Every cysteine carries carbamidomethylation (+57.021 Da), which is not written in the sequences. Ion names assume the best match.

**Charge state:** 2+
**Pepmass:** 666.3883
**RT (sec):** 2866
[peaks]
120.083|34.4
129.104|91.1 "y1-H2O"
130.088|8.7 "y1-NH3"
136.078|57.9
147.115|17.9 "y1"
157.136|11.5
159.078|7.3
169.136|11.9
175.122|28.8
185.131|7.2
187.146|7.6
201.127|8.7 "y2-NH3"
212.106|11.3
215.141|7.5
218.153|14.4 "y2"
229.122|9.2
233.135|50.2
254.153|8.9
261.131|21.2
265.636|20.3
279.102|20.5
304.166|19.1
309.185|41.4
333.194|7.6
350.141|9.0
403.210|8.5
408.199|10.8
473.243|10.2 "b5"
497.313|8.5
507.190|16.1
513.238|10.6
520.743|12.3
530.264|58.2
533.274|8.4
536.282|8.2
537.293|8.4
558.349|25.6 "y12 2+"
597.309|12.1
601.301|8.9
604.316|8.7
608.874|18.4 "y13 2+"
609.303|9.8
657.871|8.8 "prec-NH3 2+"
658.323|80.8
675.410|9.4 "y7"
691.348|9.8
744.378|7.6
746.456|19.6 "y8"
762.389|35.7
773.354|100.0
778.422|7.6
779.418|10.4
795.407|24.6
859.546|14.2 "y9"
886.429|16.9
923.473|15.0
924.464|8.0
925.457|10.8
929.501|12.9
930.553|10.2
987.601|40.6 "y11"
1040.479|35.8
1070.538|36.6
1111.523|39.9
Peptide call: DTKGALASLASVAK 0.90
Modifications: none | Calculated mass: 1330.7456 Da | Backbone bonds with an ion: 8 of 13 | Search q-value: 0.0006 | Neutral mass: 1330.762 Da
Likely also present: KGFAEASAYDAIDGAPEER (3+, m/z 666.32): y1 175.122, y2 304.166, b3 333.194, y4 530.264, b5 533.274, y5 601.301, b6 604.316, y6 658.323, b7 691.348, b8 762.389, y7 773.354, b9 925.457, b10 1040.479, b11 1111.523

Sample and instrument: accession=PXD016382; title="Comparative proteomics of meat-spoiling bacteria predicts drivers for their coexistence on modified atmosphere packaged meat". Five meat-spoiling bacteria (Brochothrix thermosphacta and four lactic acid bacteria of the genera Carnobacterium and Leuconostoc) were grown in a meat simulation medium under constant aeration with air, 100% N2, 30% CO2/70% O2 or 30% CO2/70% N2. The study asks how oxygen and carbon dioxide reshape each species' proteome, using label-free quantitative proteomics of exponential-phase cells from triplicate cultures. Sample details: material: bacterial cells; medium: meat simulation medium; time: exponential growth phase. Digest: trypsin. Run on Q Exactive HF-X, fragmented with HCD.